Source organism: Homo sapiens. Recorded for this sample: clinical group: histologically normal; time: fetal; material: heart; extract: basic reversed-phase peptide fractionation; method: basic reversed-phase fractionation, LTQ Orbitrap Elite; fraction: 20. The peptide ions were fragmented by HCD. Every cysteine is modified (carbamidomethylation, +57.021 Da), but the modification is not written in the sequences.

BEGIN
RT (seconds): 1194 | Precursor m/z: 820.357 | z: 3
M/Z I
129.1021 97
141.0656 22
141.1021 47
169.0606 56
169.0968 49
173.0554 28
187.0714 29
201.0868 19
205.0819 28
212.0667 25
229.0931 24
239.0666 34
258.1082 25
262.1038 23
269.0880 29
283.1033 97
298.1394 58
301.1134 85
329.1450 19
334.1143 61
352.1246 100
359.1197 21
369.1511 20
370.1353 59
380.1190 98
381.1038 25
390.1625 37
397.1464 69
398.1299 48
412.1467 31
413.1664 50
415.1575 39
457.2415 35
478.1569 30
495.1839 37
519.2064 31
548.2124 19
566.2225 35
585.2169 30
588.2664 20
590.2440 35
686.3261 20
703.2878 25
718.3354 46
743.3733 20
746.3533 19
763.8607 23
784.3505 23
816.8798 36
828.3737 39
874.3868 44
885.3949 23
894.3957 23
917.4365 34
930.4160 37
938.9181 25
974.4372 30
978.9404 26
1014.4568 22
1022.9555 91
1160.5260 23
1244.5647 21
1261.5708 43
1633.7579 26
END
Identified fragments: y2 +DA (205.0819); y3 +G (262.1038); y5 +GA (390.1625); y6 +E (519.2064); y7 +A (590.2440); y8 +K (718.3354); y10 +AQ (917.4365); y12 +DQ (1160.5260); y13 +T (1261.5708); y17²⁺ (816.8798); y18²⁺ +N[+0.9840] (874.3868); y19²⁺ +E (938.9181); y20²⁺ +A (974.4372); y21²⁺ +P (1022.9555); b2 +EG (187.0714); b3 +N (301.1134); b4 +N (415.1575); y9-H2O (828.3737); y14-H2O²⁺ (686.3261); y21-NH3²⁺ (1014.4568); b2-H2O (169.0606); b3-H2O (283.1033); b4-H2O (397.1464); b4-NH3 (398.1299); b5-NH3 (495.1839); b6-NH3 (566.2225); int PA-CO (141.1021); int PA (169.0968); int N[+0.9840]G (173.0554); int AE (201.0868); int NN (229.0931); int AEG (258.1082); int PAE (298.1394); int AEGA (329.1450); int N[+0.9840]GDA (359.1197); int PAEN[+0.9840] (413.1664); int QKAE (457.2415); int PAEN[+0.9840]GD (585.2169)
Shortlist:
  EGNNPAEN[+0.9840]GDAKTDQAQKAEGAGDA (firm)
Formula: C96H151N31O45 | Monoisotopic mass: 2458.0480 Da | Species: Homo sapiens | Observed mass: 2458.049 Da | Residues whose order the peaks leave open: E1-G2, G9-K12, D14-Q15, A16-Q17, G21-A22, D24-A25